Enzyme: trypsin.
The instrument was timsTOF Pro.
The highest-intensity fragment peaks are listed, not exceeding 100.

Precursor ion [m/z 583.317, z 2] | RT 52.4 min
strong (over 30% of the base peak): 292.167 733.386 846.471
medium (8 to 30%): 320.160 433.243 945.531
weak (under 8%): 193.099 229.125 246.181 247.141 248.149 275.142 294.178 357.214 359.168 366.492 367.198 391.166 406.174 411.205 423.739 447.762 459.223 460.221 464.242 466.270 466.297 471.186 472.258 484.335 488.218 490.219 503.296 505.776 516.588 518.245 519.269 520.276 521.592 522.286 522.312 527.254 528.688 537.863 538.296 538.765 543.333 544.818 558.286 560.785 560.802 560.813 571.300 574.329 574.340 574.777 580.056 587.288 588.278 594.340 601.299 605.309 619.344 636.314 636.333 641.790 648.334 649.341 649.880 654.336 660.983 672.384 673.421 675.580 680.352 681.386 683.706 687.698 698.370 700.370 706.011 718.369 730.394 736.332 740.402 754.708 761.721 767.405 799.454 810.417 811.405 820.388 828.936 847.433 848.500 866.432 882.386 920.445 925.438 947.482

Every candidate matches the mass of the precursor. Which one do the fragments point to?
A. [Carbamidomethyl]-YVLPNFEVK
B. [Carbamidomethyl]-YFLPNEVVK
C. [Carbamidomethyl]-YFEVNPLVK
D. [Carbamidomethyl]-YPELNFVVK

A
Matched b and y ions stand at 11 for A, 3 for B, 3 for C and 4 for D.

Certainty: 85%
Peak assignments: 246.181 [y2], 522.286 [y4], 636.333 [y5], 733.386 [y6], 367.198 [y6++], 846.471 [y7], 423.739 [y7++], 945.531 [y8], 320.160 [b2], 433.243 [b3], 920.445 [b7], 357.214 [y3-H2O], 193.099 [a1], 292.167 [a2], 359.168 [internal PNF], 472.258 [internal LPNF]